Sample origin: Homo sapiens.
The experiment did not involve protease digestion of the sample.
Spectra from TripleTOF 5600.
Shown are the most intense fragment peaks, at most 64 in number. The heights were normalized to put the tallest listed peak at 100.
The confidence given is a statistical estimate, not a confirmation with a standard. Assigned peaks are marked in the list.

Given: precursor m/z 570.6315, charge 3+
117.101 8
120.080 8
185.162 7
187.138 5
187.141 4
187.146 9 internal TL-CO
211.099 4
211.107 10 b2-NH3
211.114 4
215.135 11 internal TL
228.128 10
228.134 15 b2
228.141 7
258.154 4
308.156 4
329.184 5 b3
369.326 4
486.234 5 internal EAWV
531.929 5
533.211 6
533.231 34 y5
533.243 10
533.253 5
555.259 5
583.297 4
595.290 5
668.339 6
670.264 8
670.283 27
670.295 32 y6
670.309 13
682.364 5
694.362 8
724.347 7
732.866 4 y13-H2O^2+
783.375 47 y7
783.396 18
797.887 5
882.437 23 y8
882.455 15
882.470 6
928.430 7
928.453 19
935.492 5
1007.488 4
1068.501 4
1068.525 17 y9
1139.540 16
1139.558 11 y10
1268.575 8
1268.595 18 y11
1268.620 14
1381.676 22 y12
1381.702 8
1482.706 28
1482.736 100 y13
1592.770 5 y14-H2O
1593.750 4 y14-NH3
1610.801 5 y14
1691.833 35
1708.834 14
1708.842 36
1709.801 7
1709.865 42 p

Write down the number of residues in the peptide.
Residues: 15.

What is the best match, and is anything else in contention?
VQTLEAWVIHGGRED (prob. 0.99)

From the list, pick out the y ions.
y5, y6, y7, y8, y9, y10, y11, y12, y13 and y14.